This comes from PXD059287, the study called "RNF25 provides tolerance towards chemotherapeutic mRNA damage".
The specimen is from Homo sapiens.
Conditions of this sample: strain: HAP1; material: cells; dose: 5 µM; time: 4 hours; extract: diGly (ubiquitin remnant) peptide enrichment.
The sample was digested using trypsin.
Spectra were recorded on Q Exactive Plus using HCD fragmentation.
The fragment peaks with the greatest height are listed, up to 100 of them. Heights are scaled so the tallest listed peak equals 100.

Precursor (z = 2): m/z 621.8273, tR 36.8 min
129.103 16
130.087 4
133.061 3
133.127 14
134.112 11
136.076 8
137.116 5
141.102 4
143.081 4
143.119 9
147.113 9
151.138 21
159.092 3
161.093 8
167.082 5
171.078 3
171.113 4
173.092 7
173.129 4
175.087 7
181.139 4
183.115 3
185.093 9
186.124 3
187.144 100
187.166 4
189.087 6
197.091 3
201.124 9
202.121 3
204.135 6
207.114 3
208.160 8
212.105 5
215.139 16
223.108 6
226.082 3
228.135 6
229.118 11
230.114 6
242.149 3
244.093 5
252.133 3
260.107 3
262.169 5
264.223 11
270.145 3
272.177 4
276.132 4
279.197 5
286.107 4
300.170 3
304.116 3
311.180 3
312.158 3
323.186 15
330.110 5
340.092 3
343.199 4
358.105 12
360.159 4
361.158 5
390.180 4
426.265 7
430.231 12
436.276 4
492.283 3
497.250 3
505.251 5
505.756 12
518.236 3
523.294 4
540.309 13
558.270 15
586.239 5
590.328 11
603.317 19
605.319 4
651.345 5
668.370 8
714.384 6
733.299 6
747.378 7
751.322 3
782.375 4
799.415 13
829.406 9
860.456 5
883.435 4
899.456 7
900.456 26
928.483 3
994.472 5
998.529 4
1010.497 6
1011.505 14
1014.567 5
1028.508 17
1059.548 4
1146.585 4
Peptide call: TLQTMQNFQK[Label:2H(4)], firm, 99%
Mods: a SILAC label on K10; Precursor mass error: +2.0 ppm; Backbone bonds with an ion: 8 of 9
Marked peaks: 133.13 is y(1)-H2O, 134.11 is y(1)-NH3, 151.14 is y(1), 187.14 is a(2), 202.12 is internal QT-CO, 212.11 is internal QT-H2O, 215.14 is b(2), 230.11 is internal QT, 242.15 is internal LQ, 260.11 is internal MQ, 262.17 is y(2)-NH3, 279.20 is y(2), 343.20 is b(3), 361.16 is internal QTM, 390.18 is internal QNF, 426.27 is y(3), 505.76 is y(8)-H2O^2, 518.24 is internal QNFQ, 540.31 is y(4), 651.35 is y(5)-NH3, 668.37 is y(5), 782.38 is y(6)-NH3, 799.42 is y(6), 883.44 is y(7)-NH3, 900.46 is y(7), 1010.50 is y(8)-H2O, 1028.51 is y(8)